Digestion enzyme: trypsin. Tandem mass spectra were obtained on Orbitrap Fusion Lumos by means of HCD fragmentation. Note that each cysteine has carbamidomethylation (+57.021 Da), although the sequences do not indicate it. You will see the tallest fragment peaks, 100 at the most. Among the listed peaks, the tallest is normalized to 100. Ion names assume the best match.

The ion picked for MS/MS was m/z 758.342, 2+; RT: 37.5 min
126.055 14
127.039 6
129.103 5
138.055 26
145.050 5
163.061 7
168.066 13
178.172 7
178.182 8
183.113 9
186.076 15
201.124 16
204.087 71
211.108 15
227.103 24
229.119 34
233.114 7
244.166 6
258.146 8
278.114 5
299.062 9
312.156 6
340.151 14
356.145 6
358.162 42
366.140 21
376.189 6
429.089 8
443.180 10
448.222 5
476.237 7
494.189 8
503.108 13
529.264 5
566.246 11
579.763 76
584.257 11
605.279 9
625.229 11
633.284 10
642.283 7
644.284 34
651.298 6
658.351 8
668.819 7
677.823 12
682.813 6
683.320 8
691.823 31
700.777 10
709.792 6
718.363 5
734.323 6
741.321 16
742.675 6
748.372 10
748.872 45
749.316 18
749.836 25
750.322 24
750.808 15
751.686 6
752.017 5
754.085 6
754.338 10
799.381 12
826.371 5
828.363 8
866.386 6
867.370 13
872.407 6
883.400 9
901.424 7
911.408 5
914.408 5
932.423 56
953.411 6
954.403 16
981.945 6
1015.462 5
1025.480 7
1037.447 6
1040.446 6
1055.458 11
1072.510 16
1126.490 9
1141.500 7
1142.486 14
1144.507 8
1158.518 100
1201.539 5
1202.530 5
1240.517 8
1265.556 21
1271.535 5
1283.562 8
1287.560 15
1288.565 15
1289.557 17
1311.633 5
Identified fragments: 233.114 y2 +VD | 476.237 y4 +KD | 605.279 y5 +E | 734.323 y6 +E | 932.423 y8 +PT | 1158.518 y10 +PE | 579.763 y10 2+ | 1287.560 y11 +E | 644.284 y11 2+ | 229.119 b2 +EV | 358.162 b3 +E | 584.257 b5 +PE | 911.408 b8 +PTE | 1040.446 b9 +E | 1283.562 b11 +KD | 642.283 b11 2+ | 691.823 b12 2+ +V | 914.408 y8-H2O | 1141.500 y10-NH3 | 211.108 b2-H2O | 340.151 b3-H2O | 566.246 b5-H2O | 1265.556 b11-H2O | 633.284 b11-H2O 2+ | 682.813 b12-H2O 2+ | 201.124 a2 | 883.400 a8 | 227.103 int. EP | 258.146 int. EK | 356.145 int. EPE | 683.320 b12-H2O 2+ iso1 | 1288.565 y11 iso1 | 1289.557 y11 iso2
Candidate sequences: {"EVEPEPTEEKDVD": "very high"}
Matched intensity: 47% | Bond coverage: 8 of 12 | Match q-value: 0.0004 | Neutral mass: 1514.669 Da | Specificity: one end was not made by the enzyme